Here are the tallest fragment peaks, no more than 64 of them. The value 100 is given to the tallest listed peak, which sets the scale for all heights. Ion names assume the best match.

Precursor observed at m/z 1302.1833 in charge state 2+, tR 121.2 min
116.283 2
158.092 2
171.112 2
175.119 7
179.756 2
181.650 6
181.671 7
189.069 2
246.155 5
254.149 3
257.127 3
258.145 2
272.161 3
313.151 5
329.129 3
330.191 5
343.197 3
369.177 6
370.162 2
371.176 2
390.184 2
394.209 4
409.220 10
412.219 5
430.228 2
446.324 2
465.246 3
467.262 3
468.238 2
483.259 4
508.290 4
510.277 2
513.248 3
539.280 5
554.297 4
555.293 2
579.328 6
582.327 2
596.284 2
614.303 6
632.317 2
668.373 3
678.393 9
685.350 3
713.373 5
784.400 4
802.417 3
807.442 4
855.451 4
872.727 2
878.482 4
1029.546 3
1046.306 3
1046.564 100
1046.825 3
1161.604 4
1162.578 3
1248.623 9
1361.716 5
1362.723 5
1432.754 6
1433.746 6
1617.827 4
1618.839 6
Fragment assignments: [(175.119, "y1 +R"), (246.155, "y2 +A"), (409.220, "y3 +Y"), (508.290, "y4 +V"), (579.328, "y5 +A"), (678.393, "y6 +V"), (807.442, "y7 +E"), (878.482, "y8 +A"), (1046.564, "y10 +PA"), (1161.604, "y11 +D"), (1248.623, "y12 +S"), (1361.716, "y13 +L"), (1432.754, "y14 +A"), (1617.827, "y16 +GQ"), (189.069, "b2 +MG"), (632.317, "b7"), (802.417, "b9 +VA"), (158.092, "y1-NH3"), (1029.546, "y10-NH3"), (371.176, "b4-H2O"), (513.248, "b6-H2O"), (614.303, "b7-H2O"), (713.373, "b8-H2O"), (784.400, "b9-H2O"), (855.451, "b10-H2O"), (171.112, "GI internal"), (254.149, "ISA-H2O internal"), (257.127, "GQA internal"), (258.145, "GIS internal"), (272.161, "ISA internal"), (343.197, "ISAA internal"), (369.177, "PAAE internal"), (1362.723, "y13 13C"), (1433.746, "y14 13C"), (1618.839, "y16 13C")]
Top candidate: MGISAATVAALGQALSDPAAEVAVYAR
Probability correct: 99%
Molecular formula: C113H187N31O37S; Calculated mass: 2602.3425 Da; Error: +3.7 ppm; Share of listed intensity explained: 73%; Backbone bonds with an ion: 17 of 26; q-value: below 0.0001; From protein: ESX-5 secretion-associated protein EspG5 (espG5, O53943); Protein's organism: Mycobacterium tuberculosis; Stretches of unproven order: M1-G2, I3-T7, V8-A9, A10-L11, G12-Q13, P18-A19

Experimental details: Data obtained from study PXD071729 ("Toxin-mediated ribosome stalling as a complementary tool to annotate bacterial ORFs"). The sample derives from Mycobacterium tuberculosis H37Rv. Protein cleavage by trypsin. MS/MS acquired on Orbitrap Eclipse.